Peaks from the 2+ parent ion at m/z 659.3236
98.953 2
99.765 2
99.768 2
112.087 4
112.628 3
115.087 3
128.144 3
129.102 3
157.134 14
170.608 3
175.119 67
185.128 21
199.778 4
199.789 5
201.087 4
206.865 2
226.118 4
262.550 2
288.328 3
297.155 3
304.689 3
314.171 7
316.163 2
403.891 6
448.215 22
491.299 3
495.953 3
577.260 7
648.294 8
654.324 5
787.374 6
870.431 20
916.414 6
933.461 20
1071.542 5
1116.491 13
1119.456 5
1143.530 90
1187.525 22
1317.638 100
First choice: IAEAERAEASDR (confident, 99%)
Intensity explained: 81%
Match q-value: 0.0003
Neutral mass: 1316.633 Da
Residues the ladder does not order: I1-A2, A4-R6, A9-D11
Interpreted peaks:
m/z 112.087: Imm-R-NH3
m/z 157.134: a_2
m/z 175.119: y_1
m/z 185.128: b_2
m/z 201.087: internal-AE
m/z 314.171: b_3
m/z 448.215: y_4
m/z 577.260: y_5
m/z 648.294: y_6
m/z 787.374: y_7-NH3
m/z 870.431: b_8
m/z 916.414: y_8-NH3
m/z 1116.491: y_10-NH3
m/z 1143.530: b_11
m/z 1187.525: y_11-NH3
m/z 1317.638: parent

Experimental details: The sample analysed here came from Schistosoma mansoni. Sample conditions: material: esophageal fragment; time: adult, 45 days after mouse infection. The proteins were cleaved with trypsin.